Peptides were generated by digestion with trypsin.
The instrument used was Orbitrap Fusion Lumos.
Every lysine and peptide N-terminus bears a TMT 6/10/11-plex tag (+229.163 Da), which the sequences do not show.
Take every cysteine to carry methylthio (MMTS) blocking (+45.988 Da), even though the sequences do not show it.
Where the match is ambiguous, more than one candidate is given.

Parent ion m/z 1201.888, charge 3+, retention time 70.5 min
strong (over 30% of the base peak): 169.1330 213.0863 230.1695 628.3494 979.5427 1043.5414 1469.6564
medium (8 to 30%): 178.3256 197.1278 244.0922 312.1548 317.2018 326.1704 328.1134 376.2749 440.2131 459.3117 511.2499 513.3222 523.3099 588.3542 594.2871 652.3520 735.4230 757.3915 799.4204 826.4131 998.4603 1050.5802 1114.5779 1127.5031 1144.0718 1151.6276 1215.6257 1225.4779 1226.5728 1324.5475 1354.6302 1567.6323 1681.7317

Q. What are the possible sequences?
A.
- SPVDES[Phospho]GDEVQDPDVPVENATAPFFEM[Oxidation]K, probability 0.99

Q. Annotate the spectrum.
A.
169.13	internal-PV-28
197.13	internal-PV
213.09	internal-DP
230.17	tag ion
244.09	internal-QD
312.15	internal-PVD
317.20	b1
326.17	internal-PVE
328.11	internal-DPD
376.27	y1
440.21	internal-VQDP
459.31	y2-64
511.25	internal-PVENA
513.32	b3
523.31	y2
588.35	y3-64
628.35	b4
652.35	y3
735.42	y4-64
757.39	b5
799.42	y4
826.41	b6-98
979.54	y6-64
998.46	b8-98
1043.54	y6
1050.58	y7-64
1114.58	y7
1127.50	b9-98
1151.63	y8-64
1215.63	y8
1225.48	b9
1226.57	b10-98
1324.55	b10
1354.63	b11-98
1469.66	b12-98
1567.63	b12
1681.73	b14-98

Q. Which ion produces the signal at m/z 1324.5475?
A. m/z 1324.5475 is due to b10, that is, the first 10 residues (SPVDESGDEV), charge 1+.

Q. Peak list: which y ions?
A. y1, y2, y3, y4, y6, y7 and y8.

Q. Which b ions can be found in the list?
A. b1, b3, b4, b5, b9, b10 and b12.

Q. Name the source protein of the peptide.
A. Palladin (Palld, Q9ET54), residues 1004 to 1031 (not unique: other genes encoding it, 1).